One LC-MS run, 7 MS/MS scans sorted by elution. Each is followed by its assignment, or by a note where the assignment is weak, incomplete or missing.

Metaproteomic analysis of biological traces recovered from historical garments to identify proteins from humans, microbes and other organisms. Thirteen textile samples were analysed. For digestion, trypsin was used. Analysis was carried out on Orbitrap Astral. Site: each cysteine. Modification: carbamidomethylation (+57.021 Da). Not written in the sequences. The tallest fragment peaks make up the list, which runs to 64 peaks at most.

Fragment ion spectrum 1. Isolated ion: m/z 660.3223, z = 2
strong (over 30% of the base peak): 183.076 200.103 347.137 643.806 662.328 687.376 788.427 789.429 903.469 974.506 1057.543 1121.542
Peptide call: AQM[Oxidation]ANTGVEVQR
Posterior probability: 0.90
Fragment ions:
687.38 → y6+
788.43 → y7+
200.10 → b2+
347.14 → b3+
183.08 → b2-NH3+

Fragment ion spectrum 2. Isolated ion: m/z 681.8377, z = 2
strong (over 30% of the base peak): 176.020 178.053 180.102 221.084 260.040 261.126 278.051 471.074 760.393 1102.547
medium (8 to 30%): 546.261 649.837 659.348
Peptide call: LM[Oxidation]GGDITLENQR
Posterior probability: 0.90
Fragment ions:
546.26 → y4+
659.35 → y5+
760.39 → y6+
1102.55 → y10+
261.13 → b2+
649.84 → prec-CH4SO++

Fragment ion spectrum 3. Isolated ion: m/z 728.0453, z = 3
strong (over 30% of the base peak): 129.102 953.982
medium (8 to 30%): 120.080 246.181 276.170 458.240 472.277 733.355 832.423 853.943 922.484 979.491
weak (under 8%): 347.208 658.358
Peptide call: FKAEASLKEQAFVM[Oxidation]NPEVK
Posterior probability: 0.90
Fragment ions:
246.18 → y2+
472.28 → y4+
733.36 → y6+
832.42 → y7+
979.49 → y8+
853.94 → y15++
953.98 → y17++
276.17 → b2+
347.21 → b3+
129.10 → y1-H2O+
458.24 → b4-H2O+
120.08 → imm F

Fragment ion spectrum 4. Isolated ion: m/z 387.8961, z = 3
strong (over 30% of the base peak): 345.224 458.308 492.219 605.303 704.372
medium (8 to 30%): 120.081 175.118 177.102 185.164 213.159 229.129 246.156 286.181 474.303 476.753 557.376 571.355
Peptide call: RGYDLVLVAR
Posterior probability: 0.99
Fragment ions:
175.12 → y1+
246.16 → y2+
345.22 → y3+
458.31 → y4+
557.38 → y5+
492.22 → b4+
605.30 → b5+
704.37 → b6+
229.13 → y2-NH3+
185.16 → LV-CO internal
213.16 → LV internal

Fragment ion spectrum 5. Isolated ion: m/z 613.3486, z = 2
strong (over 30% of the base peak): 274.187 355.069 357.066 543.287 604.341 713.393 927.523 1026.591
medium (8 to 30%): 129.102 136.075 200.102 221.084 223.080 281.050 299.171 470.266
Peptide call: QAVTLGLGPDVR
Posterior probability: 0.90
Fragment ions:
274.19 → y2+
543.29 → y5+
713.39 → y7+
927.52 → y9+
1026.59 → y10+
200.10 → b2+
299.17 → b3+
604.34 → prec-H2O++

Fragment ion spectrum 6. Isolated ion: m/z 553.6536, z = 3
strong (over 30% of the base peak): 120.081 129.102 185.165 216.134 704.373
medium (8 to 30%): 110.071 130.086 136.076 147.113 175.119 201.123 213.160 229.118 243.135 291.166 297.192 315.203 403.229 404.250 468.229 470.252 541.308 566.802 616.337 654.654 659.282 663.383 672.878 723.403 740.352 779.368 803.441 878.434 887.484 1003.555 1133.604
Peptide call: SKVIVESLVYHLSGK
Posterior probability: 0.99
Fragment ions:
147.11 → y1+
291.17 → y3+
404.25 → y4+
541.31 → y5+
704.37 → y6+
803.44 → y7+
1003.56 → y9+
566.80 → y10++
616.34 → y11++
672.88 → y12++
216.13 → b2+
315.20 → b3+
129.10 → y1-H2O+
130.09 → y1-NH3+
297.19 → b3-H2O+
110.07 → imm H
136.08 → imm Y

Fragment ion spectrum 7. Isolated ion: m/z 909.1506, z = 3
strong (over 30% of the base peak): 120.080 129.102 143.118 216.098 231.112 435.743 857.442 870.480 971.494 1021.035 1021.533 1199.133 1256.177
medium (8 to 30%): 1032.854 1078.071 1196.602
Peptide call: TNLDKLVIDLETNGTLDPEEAIRR
Posterior probability: 0.65
Close rivals: TNLDKLVLDLETNGTLDPEEAIRR (confidence 0.25)
Fragment ions for the leading candidate:
870.48 → y7+
435.74 → y7++
857.44 → y15++
971.49 → y17++
1021.04 → y18++
1199.13 → y21++
216.10 → b2+
1021.53 → y18++ M+1